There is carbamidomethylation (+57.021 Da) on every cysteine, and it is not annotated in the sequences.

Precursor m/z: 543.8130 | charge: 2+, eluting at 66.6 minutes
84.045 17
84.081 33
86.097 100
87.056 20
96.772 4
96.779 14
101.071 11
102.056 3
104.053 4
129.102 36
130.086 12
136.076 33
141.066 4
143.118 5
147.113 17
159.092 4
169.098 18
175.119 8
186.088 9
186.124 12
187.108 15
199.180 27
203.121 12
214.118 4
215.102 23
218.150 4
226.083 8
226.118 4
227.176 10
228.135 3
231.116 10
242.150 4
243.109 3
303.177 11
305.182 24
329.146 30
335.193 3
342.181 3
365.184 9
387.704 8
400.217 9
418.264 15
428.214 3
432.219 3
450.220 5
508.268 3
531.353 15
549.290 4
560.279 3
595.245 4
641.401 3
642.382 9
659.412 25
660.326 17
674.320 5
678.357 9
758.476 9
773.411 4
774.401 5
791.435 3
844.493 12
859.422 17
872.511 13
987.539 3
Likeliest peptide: VDNVQILSAK - near certain, 99%
Modified residues: none | Molecular formula: C47H83N13O16 | Monoisotopic mass: 1085.6081 Da | Share of listed intensity explained: 63% | Bonds covered: 9 of 9 | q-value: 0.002 | Protein's organism: Escherichia coli | Neutral mass: 1085.611 Da
Peak identities:
- 86.097: immonium L/I
- 129.102: y1-H2O
- 84.081: immonium K-NH3
- 329.146: b3
- 199.180: internal IL-CO
- 659.412: y6
- 305.182: y3
- 215.102: b2
- 87.056: immonium N
- 84.045: immonium Q-NH3
- 147.113: y1
- 418.264: y4
- 531.353: y5
- 187.108: a2
- 130.086: y1-NH3
- 186.124: internal NV-CO
- 101.071: immonium Q
- 227.176: internal IL
- 642.382: y6-NH3
- 758.476: y7
- 400.217: a4
- 214.118: internal NV
- 218.150: y2
- 242.150: internal QI
- 641.401: y6-H2O
- 987.539: y9
- 228.135: internal VQ
- 428.214: b4

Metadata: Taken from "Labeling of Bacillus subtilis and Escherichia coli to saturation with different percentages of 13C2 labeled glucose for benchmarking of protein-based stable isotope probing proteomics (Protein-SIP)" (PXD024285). The study's record names Escherichia coli and Bacillus subtilis subsp. subtilis 6051-HGW. Conditions of this sample: strain: K12; material: cells; medium: M9 minimal medium with glucose; treatment: glucose-2-13C labeling; dose: 0% 13C2 glucose (natural abundance). Digestion protease: trypsin. Peptides were fragmented with HCD and the spectra were recorded on Q Exactive Plus.